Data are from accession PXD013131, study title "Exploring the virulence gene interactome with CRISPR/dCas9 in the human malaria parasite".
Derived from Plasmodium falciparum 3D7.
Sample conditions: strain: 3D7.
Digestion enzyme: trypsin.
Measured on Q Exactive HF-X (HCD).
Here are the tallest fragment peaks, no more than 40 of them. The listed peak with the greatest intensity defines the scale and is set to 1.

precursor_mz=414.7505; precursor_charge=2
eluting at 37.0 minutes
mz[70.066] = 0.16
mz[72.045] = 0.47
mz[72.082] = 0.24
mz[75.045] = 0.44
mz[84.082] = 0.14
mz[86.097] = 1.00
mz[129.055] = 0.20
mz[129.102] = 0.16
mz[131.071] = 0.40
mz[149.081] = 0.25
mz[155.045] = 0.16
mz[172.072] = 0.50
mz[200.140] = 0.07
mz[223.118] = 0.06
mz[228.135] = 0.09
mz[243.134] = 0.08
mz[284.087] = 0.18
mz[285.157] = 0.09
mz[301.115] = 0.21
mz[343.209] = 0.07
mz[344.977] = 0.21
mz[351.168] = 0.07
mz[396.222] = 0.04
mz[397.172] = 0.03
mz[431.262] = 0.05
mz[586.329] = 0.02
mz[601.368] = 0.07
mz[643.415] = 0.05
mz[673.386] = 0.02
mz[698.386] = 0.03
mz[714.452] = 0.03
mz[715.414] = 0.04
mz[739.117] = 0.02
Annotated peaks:
431.262  y4
601.368  y6 +GI
715.414  y7 +N
228.135  b2 +LN
285.157  b3 +G
129.102  y1-H2O
698.386  y7-NH3
200.140  a2
84.082  imm(K-NH3)
86.097  imm(L/I)
Best match: LNGINLGK
Conf.: 0.95
Runners-up: none found
Theoretical neutral mass: 827.4865 Da
Precursor error: -0.1 ppm
Backbone bonds with an ion: 4 of 7
Taxon: Plasmodium falciparum
Precursor neutral mass: 827.486 Da